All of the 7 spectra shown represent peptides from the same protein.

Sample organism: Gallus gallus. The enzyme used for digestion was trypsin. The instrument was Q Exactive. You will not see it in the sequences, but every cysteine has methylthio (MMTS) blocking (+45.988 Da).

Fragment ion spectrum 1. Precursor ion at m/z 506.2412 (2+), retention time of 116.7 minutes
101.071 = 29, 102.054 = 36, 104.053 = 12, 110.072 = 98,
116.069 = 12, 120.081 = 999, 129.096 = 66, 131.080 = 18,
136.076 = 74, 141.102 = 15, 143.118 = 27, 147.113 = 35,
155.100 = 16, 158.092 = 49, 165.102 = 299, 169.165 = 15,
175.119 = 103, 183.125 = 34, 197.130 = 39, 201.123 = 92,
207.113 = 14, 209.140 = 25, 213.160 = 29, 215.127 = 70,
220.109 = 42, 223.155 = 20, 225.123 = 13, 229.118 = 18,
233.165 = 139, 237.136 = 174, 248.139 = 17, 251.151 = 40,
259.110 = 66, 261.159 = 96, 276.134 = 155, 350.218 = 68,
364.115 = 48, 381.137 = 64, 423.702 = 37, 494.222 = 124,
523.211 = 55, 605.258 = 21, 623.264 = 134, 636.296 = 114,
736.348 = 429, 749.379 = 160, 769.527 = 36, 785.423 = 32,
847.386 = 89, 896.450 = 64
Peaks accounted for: 175.119 is y1 +R, 381.137 is y3 +CG, 494.222 is y4 +I, 623.264 is y5 +E, 736.348 is y6 +L, 276.134 is b2 +FQ, 158.092 is y1-NH3, 605.258 is y5-H2O, 847.386 is y7-NH3, 423.702 is y7-H2O++, 259.110 is b2-NH3, 248.139 is a2, 101.071 is imm(Q), 102.054 is imm(E), 120.081 is imm(F)
Interpretation: FQLEICGR
Match confidence: 0.99

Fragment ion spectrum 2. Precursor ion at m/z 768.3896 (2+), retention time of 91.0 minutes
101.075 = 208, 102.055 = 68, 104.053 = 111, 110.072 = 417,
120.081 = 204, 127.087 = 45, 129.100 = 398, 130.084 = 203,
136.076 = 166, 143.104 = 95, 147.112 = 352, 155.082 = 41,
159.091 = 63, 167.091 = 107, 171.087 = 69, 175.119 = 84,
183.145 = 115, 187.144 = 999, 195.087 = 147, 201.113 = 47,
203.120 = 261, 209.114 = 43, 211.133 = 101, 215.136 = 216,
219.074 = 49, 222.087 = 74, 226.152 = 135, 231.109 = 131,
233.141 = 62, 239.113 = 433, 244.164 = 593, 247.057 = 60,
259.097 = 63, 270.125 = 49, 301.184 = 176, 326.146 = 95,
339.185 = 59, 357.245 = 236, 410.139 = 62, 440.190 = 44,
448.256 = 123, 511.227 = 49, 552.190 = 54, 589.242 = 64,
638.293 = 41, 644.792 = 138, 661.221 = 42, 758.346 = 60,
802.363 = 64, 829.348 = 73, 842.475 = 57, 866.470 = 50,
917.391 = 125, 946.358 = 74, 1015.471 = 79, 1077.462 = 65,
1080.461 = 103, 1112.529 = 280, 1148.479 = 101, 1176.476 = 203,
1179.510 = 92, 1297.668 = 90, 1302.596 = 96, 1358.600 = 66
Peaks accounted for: 147.112 is y1 +K, 244.164 is y2 +P, 357.245 is y3 +L, 1297.668 is y11, 239.113 is b2 +TH, 326.146 is b3 +S, 917.391 is b8, 1080.461 is b9 +Y, 1179.510 is b10 +V, 129.100 is y1-H2O, 226.152 is y2-H2O, 102.055 is imm(E), 110.072 is imm(H), 120.081 is imm(F), 136.076 is imm(Y)
Interpretation: THSFSVEEYVLPK
Match confidence: 0.99

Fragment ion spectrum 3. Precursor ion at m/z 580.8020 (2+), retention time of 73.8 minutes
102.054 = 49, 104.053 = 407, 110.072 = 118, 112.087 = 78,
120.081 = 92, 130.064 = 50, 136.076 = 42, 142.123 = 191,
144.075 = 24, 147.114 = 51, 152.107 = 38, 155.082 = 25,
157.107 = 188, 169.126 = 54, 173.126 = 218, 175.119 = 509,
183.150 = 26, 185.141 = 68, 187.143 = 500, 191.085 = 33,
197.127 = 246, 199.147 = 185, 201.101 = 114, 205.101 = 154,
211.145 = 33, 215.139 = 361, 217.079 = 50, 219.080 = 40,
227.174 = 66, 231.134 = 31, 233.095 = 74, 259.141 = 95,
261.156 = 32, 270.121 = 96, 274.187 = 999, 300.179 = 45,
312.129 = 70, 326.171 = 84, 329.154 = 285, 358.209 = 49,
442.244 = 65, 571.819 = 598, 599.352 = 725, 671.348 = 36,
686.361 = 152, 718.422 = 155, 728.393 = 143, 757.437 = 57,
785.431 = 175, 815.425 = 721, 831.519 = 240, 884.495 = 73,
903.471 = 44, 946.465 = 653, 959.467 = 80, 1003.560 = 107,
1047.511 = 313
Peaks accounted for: 175.119 is y1 +R, 274.187 is y2 +V, 599.352 is y5 +PID, 300.179 is y5++, 728.393 is y6 +E, 815.425 is y7 +S, 946.465 is y8 +M, 1047.511 is y9 +T, 215.139 is b2 +IT, 157.107 is y1-H2O, 197.127 is b2-H2O, 187.143 is a2, 183.150 is internal-PI-CO, 191.085 is internal-MS-CO, 205.101 is internal-TM-CO, 211.145 is internal-PI, 219.080 is internal-MS, 233.095 is internal-TM, 326.171 is internal-PID, 102.054 is imm(E), 104.053 is imm(M), 112.087 is imm(R-NH3)
Interpretation: ITMSEPIDVR
Match confidence: 0.99

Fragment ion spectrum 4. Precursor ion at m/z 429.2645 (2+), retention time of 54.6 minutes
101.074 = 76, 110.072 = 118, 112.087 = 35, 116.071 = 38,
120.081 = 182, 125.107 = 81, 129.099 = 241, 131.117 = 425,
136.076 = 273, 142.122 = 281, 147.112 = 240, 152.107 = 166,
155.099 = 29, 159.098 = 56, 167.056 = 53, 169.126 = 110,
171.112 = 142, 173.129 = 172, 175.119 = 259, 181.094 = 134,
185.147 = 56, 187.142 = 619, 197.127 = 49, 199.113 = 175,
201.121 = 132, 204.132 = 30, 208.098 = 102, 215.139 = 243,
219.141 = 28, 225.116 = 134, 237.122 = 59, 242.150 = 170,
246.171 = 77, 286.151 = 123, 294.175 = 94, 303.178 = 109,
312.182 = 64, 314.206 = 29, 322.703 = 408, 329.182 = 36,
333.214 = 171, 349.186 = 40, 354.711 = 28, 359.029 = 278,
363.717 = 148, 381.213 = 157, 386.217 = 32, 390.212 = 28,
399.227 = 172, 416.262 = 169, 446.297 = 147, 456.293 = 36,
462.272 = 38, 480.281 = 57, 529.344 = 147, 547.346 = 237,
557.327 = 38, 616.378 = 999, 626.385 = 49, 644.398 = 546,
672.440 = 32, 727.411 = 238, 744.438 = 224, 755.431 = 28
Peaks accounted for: 175.119 is y1 +R, 303.178 is y2 +Q, 416.262 is y3 +L, 529.344 is y4 +L, 616.378 is y5 +S, 744.438 is y6 +Q, 242.150 is b2 +LQ, 329.182 is b3 +S, 286.151 is y2-NH3, 727.411 is y6-NH3, 363.717 is y6-H2O++, 314.206 is internal-SLL, 112.087 is imm(R-NH3)
Interpretation: LQSLLQR
Match confidence: 0.99

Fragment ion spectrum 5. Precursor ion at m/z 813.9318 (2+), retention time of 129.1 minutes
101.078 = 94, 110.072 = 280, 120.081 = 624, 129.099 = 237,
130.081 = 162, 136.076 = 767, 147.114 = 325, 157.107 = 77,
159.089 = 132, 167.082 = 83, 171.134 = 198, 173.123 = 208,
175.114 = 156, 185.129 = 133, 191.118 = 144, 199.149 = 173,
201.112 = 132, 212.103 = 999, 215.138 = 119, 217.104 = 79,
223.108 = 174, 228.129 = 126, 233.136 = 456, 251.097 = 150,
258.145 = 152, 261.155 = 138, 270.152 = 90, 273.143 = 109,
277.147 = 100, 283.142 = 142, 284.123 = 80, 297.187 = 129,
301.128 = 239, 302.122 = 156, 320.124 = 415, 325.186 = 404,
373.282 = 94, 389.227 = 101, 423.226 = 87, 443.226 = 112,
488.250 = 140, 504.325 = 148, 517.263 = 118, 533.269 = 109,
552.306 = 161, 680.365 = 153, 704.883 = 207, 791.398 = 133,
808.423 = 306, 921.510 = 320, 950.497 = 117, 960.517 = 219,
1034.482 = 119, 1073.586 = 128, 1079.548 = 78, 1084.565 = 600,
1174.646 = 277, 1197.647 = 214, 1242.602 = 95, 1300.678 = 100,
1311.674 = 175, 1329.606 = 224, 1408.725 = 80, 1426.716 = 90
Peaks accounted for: 147.114 is y1 +K, 552.306 is y4 +YLE, 680.365 is y5 +Q, 808.423 is y6 +Q, 921.510 is y7 +I, 1084.565 is y8 +Y, 1197.647 is y9 +I, 1311.674 is y10 +N, 1408.725 is y11 +P, 704.883 is y11++, 258.145 is y2-H2O, 791.398 is y6-NH3, 191.118 is a2, 283.142 is internal-APN, 325.186 is internal-PNI, 488.250 is internal-PNIY, 120.081 is imm(F), 136.076 is imm(Y)
Interpretation: FAPNIYIQQYLEK
Match confidence: 0.99

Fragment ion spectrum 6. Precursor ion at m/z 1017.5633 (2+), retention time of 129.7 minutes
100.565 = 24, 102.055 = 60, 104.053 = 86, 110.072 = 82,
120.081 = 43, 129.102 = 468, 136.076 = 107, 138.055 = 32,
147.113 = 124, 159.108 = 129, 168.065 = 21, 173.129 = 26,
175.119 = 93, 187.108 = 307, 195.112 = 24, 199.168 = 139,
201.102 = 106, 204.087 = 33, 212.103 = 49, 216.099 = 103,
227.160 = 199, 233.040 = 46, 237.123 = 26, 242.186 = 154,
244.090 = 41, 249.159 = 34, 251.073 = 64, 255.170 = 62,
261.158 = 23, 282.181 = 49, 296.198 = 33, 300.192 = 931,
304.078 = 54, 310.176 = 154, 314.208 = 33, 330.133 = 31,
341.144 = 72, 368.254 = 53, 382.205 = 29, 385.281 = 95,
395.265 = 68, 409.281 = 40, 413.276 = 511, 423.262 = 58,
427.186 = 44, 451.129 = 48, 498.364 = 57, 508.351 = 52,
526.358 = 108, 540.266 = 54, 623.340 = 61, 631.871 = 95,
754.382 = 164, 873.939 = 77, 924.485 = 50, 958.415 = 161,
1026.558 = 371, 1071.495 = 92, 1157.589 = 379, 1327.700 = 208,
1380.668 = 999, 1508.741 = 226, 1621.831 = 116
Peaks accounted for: 147.113 is y1 +K, 310.176 is y2 +Y, 423.262 is y3 +I, 623.340 is y5 +AE, 754.382 is y6 +M, 1380.668 is y12, 187.108 is b2 +SV, 300.192 is b3 +L, 413.276 is b4 +L, 526.358 is b5 +L, 129.102 is y1-H2O, 282.181 is b3-H2O, 395.265 is b4-H2O, 508.351 is b5-H2O, 631.871 is b12-H2O++, 385.281 is a4, 498.364 is a5, 242.186 is internal-LK, 427.186 is internal-PEAE, 540.266 is internal-PEAEL, 102.055 is imm(E), 104.053 is imm(M), 136.076 is imm(Y)
Interpretation: SVLLLKPEAELSMAEIYK
Match confidence: 0.99

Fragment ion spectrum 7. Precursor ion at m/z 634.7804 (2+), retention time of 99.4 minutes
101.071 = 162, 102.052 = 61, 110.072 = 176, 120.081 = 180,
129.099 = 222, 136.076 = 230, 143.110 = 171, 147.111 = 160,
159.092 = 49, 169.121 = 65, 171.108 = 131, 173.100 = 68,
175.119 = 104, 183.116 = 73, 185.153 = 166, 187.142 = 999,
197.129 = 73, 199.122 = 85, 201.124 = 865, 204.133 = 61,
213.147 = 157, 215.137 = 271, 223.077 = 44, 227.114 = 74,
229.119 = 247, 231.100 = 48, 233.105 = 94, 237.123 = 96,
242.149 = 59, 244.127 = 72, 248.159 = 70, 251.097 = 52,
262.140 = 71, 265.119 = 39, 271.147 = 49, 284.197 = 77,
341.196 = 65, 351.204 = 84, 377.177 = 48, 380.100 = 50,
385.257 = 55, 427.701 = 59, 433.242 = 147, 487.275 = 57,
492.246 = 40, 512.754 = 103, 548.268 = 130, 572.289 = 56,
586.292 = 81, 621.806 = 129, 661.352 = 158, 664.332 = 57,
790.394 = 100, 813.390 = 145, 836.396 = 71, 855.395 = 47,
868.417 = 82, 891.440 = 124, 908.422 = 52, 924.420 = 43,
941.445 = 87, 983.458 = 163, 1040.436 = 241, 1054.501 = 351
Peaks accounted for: 147.111 is y1 +K, 248.159 is y2 +T, 433.242 is y4 +GQ, 548.268 is y5 +D, 661.352 is y6 +I, 790.394 is y7 +E, 891.440 is y8 +T, 1040.436 is y9 +C, 229.119 is b2 +DI, 201.124 is a2, 101.071 is imm(Q)
Interpretation: DICTEIDGQTK
Match confidence: 0.99
Probable co-eluting peptide: TIADGFTAMVDK (2+), giving 215.137 is b2, 262.140 is y2, 492.246 is y4, 664.332 is y6, 868.417 is y8, 908.422 is b9

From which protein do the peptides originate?
Alpha-2-macroglobulin-like protein 1 (A2ML4, A0A8V1A5K3).

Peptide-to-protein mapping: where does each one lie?
THSFSVEEYVLPK (209-221), FQLEICGR (239-246), DICTEIDGQTK (279-289), SVLLLKPEAELSMAEIYK (594-611), ITMSEPIDVR (640-649), FAPNIYIQQYLEK (990-1002), LQSLLQR (1167-1173).

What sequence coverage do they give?
80 out of 1487 residues (5%).